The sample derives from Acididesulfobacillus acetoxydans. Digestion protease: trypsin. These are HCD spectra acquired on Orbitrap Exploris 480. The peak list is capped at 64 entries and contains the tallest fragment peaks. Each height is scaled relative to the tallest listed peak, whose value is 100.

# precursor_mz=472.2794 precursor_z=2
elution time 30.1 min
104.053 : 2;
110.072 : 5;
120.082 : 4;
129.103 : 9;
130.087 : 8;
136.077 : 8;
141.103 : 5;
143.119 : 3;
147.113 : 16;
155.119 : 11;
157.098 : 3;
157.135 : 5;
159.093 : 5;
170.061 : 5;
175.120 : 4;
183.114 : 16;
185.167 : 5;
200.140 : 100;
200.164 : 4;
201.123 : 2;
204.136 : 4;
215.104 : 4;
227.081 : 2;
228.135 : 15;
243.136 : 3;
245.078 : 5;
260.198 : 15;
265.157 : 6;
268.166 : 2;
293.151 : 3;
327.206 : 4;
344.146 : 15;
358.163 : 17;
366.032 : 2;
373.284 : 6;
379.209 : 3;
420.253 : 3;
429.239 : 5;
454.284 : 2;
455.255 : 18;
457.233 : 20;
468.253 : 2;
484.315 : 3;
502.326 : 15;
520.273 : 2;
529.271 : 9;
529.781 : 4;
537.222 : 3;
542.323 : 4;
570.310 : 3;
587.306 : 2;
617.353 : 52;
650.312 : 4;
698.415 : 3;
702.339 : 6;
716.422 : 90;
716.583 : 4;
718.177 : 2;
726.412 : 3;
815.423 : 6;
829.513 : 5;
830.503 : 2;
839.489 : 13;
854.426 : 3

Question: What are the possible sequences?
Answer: NLVDELIK (high)

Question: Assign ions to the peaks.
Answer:
| m/z | ion |
|---|---|
| 129.103 | y(1)-18 |
| 130.087 | y(1)-17 |
| 147.113 | y(1) |
| 200.140 | a(2) |
| 215.104 | VD internal |
| 228.135 | b(2) |
| 243.136 | EL internal |
| 245.078 | DE internal |
| 260.198 | y(2) |
| 327.206 | b(3) |
| 344.146 | VDE internal |
| 358.163 | DEL internal |
| 373.284 | y(3) |
| 457.233 | LVDE internal |
| 484.315 | y(4)-18 |
| 502.326 | y(4) |
| 617.353 | y(5) |
| 698.415 | y(6)-18 |
| 716.422 | y(6) |
| 829.513 | y(7) |